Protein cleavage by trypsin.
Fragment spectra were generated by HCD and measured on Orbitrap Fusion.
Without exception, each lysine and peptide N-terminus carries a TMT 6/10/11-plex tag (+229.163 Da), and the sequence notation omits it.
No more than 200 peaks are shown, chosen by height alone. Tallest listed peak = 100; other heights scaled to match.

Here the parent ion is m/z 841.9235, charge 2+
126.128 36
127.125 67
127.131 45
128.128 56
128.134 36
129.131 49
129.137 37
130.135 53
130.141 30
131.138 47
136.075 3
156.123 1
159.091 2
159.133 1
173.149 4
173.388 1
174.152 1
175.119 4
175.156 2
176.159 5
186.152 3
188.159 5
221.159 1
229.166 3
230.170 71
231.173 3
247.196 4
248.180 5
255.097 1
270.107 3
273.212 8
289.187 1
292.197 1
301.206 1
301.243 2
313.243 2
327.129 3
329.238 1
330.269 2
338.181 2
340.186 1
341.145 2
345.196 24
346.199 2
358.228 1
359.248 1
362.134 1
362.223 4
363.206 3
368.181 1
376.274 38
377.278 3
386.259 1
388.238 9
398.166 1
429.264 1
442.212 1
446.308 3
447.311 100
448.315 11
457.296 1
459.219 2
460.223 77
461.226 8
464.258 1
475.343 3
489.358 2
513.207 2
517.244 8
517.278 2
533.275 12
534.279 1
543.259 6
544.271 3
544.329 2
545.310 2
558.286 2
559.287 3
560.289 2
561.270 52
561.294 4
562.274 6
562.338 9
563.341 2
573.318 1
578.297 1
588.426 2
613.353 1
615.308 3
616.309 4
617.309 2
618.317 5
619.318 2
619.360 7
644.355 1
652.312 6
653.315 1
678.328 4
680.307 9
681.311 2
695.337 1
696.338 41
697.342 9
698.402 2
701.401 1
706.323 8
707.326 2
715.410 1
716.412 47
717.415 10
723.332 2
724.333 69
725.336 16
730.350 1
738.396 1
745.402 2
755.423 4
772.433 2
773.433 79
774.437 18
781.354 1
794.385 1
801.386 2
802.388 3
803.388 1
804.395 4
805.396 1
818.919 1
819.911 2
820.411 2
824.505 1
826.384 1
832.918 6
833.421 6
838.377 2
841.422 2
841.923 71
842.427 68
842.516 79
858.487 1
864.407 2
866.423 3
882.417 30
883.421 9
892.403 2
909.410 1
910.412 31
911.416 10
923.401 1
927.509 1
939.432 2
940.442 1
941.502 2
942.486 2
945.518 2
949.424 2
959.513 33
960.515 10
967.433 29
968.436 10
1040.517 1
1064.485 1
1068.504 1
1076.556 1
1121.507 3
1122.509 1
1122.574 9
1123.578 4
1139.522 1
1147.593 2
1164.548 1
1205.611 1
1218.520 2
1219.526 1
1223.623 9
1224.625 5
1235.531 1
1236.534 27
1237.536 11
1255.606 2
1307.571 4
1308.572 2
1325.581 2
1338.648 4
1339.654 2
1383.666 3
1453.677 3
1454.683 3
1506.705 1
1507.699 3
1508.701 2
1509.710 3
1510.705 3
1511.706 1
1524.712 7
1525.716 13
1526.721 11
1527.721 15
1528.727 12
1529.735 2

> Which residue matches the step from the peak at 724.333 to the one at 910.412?
The observed gap, 186.079, agrees with the residue mass of tryptophan (W), 186.079.

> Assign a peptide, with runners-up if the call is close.
DDTYWGPGDAK 99%

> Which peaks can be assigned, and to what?
ion	m/z
reporter ion	126.128
reporter ion	127.125
reporter ion	127.131
reporter ion	128.128
reporter ion	128.134
reporter ion	129.131
reporter ion	129.137
reporter ion	130.135
reporter ion	130.141
reporter ion	131.138
Imm-Y	136.075
Imm-W	159.091
cleaved tag	230.170
cleaved tag iso1	231.173
int(PGD)	270.107
int(GPGD)	327.129
int(PGDA)	341.145
b1	345.196
b1 iso1	346.199
y1-NH3	359.248
y1	376.274
y1 iso1	377.278
b2-H2O	442.212
y2	447.311
y2 iso1	448.315
b2	460.223
b2 iso1	461.226
a3	533.275
a3 iso1	534.279
b3-H2O	543.259
y3-H2O	544.329
y3-NH3	545.310
b3	561.270
b3 iso1	562.274
y3	562.338
y3 iso1	563.341
y4	619.360
a4	696.338
a4 iso1	697.342
y5-H2O	698.402
b4-H2O	706.323
b4-H2O iso1	707.326
y5	716.412
y5 iso1	717.415
b4	724.333
b4 iso1	725.336
y6-H2O	755.423
y6	773.433
y6 iso1	774.437
precursor-H2O^2	832.918
precursor-H2O^2 iso1	833.421
precursor^2	841.923
precursor^2 iso1	842.427
a5	882.417
a5 iso1	883.421
b5-H2O	892.403
b5	910.412
b5 iso1	911.416
a6	939.432
a6 iso1	940.442
y7-H2O	941.502
y7-NH3	942.486
b6-H2O	949.424
y7	959.513
y7 iso1	960.515
b6	967.433
b6 iso1	968.436
b7	1064.485
b8	1121.507
b8 iso1	1122.509
y8	1122.574
y8 iso1	1123.578
y9-H2O	1205.611
b9-H2O	1218.520
b9-H2O iso1	1219.526
y9	1223.623
y9 iso1	1224.625
b9	1236.534
b9 iso1	1237.536
b10	1307.571
b10 iso1	1308.572
y10	1338.648
y10 iso1	1339.654
Another precursor seems to contribute: AGAGSATLSMAYAGAR, charge 2, m/z 842.44; its peaks: y1 175.119, b2 358.228, b3 429.264, b5 573.318, b6 644.355, b7 745.402, y8 826.384, b8 858.487, b9 945.518, y10 1040.517, b10 1076.556, b11 1147.593, y13 1255.606, y15 1383.666